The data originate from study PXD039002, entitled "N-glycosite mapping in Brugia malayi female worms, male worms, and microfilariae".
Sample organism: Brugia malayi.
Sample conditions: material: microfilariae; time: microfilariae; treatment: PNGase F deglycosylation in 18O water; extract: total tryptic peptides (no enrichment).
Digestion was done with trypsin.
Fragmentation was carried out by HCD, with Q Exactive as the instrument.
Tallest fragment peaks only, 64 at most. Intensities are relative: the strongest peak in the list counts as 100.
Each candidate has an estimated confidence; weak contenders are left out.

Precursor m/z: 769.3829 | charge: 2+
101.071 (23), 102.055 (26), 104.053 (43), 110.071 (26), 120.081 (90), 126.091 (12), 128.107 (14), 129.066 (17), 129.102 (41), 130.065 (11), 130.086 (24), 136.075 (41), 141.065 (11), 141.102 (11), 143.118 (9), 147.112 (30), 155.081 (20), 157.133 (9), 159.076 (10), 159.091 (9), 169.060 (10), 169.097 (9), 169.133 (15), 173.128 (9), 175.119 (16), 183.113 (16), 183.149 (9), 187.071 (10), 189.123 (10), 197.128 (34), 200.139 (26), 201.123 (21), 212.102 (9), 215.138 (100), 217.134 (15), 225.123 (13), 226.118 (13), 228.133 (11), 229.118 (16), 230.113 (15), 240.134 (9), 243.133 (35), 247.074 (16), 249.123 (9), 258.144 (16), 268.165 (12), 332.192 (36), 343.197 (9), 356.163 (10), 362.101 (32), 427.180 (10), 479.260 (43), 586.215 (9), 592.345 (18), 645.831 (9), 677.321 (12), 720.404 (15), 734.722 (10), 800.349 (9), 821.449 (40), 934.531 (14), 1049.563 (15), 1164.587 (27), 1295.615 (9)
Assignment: ELMDDLTQIFGQK
Confidence: secure, 99%
Not ruled out: nothing close
Elemental formula: C67H108N16O23S
Monoisotopic mass: 1536.7494 Da
Intensity explained: 63%
Bond coverage: 10 of 12
Fragment ions: 101.07 [immonium Q]; 102.06 [a1]; 104.05 [immonium M]; 120.08 [immonium F]; 129.10 [y1-H2O]; 130.09 [y1-NH3]; 147.11 [y1]; 201.12 [internal DL-CO]; 212.10 [internal TQ-H2O]; 215.14 [a2]; 225.12 [b2-H2O]; 229.12 [internal DL]; 230.11 [internal TQ]; 243.13 [b2]; 247.07 [internal MD]; 258.14 [y2-NH3]; 332.19 [y3]; 343.20 [internal LTQ]; 356.16 [b3-H2O]; 362.10 [internal MDD]; 479.26 [y4]; 586.22 [b5-H2O]; 592.35 [y5]; 720.40 [y6]; 800.35 [b7-H2O]; 821.45 [y7]; 934.53 [y8]; 1049.56 [y9]; 1164.59 [y10]; 1295.62 [y11]